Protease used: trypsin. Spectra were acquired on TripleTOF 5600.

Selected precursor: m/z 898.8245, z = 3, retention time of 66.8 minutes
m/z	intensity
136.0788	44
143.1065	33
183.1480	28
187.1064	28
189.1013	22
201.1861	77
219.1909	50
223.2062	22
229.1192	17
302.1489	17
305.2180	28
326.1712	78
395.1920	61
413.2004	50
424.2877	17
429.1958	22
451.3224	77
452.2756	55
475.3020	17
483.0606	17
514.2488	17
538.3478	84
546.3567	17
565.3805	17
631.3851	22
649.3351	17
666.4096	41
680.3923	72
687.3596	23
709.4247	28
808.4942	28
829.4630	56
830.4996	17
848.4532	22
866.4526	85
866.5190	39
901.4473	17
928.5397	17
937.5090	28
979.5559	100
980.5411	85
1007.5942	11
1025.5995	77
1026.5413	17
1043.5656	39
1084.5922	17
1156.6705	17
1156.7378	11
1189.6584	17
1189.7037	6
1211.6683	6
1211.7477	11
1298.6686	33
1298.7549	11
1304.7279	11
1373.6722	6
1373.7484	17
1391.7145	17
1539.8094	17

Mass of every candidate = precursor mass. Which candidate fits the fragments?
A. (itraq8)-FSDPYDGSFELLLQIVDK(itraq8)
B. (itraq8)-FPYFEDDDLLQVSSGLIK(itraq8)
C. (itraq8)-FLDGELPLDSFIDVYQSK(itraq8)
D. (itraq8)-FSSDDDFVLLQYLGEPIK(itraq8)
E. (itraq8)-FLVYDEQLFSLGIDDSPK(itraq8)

It's C: (itraq8)-FLDGELPLDSFIDVYQSK(itraq8).

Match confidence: confident
Marked peaks: y1 +K(itraq8) = 451.3224, y2 +S = 538.3478, y3 +Q = 666.4096, y4 +Y = 829.4630, y5 +V = 928.5397, y6 +D = 1043.5656, y7 +I = 1156.6705, b1 +(itraq8)-F = 452.2756, b3 +LD = 680.3923, b5 +GE = 866.4526, b6 +L = 979.5559, b8 +PL = 1189.6584, b9 +D = 1304.7279, b10 +S = 1391.7145, y6-17 = 1026.5413, y9-17^2 = 687.3596, b5-18 = 848.4532, b10-18 = 1373.7484, a1 = 424.2877, int. LD = 229.1192, int. PLD = 326.1712, int. PLDS = 413.2004